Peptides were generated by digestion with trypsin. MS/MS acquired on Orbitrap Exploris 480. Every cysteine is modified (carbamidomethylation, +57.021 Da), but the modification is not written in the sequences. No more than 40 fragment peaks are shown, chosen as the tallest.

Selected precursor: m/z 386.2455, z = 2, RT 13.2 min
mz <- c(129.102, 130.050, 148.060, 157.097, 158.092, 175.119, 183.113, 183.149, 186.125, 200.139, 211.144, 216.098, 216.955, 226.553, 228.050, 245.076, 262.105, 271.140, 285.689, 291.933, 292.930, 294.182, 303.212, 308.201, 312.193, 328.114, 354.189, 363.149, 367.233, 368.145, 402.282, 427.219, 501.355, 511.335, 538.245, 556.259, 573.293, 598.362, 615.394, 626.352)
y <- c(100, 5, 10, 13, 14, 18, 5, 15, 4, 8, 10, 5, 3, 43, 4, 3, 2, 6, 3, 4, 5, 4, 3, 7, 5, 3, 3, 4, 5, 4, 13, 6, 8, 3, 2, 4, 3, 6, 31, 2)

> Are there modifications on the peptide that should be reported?
No, there is none to report.

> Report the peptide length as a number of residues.
Number of residues: 7.

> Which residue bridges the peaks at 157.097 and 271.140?
Gap 114.043: asparagine (N), residue mass 114.043.

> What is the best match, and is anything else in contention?
GVNVVKR (confidence 95%)

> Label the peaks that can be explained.
129.102 a2
157.097 b2
158.092 y1-NH3
175.119 y1
271.140 b3
303.212 y2
308.201 y5^2
402.282 y3
501.355 y4
598.362 y5-NH3
615.394 y5

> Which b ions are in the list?
b2 and b3.

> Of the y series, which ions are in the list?
y1, y2, y3, y4 and y5.

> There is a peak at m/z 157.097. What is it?
m/z 157.097 is due to b2, that is, the first 2 residues (GV), charge 1+.